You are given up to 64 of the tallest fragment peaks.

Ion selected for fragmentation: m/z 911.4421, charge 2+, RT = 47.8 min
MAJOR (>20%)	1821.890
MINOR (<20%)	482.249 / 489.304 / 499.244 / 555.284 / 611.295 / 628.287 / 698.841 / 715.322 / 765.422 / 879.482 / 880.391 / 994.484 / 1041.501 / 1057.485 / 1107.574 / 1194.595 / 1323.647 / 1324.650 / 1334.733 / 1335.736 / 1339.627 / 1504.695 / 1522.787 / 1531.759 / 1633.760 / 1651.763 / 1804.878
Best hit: VAEQAESIDNPLHEAAK, confident
Calculated monoisotopic mass: 1820.8905 Da
Precursor error: -11.4 ppm
Explained intensity: 84%
Bond coverage: 8 of 16
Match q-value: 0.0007
Source protein: Osteoclast-stimulating factor 1 (OSTF1, Q92882)
Position in protein: 66-82
Organism: Homo sapiens
Precursor neutral mass: 1820.870 Da
Matched peaks:
499.24: b_5
555.28: y_5
628.29: b_6
715.32: b_7
765.42: y_7
879.48: y_8
994.48: y_9
1057.49: b_10
1107.57: y_10
1194.60: y_11
1323.65: y_12
1324.65: y_12 isotope
1633.76: y_15-H2O
1651.76: y_15
1821.89: parent

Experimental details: This one is from Homo sapiens. The protease here was trypsin. Mass spectrometer: timsTOF Pro 2.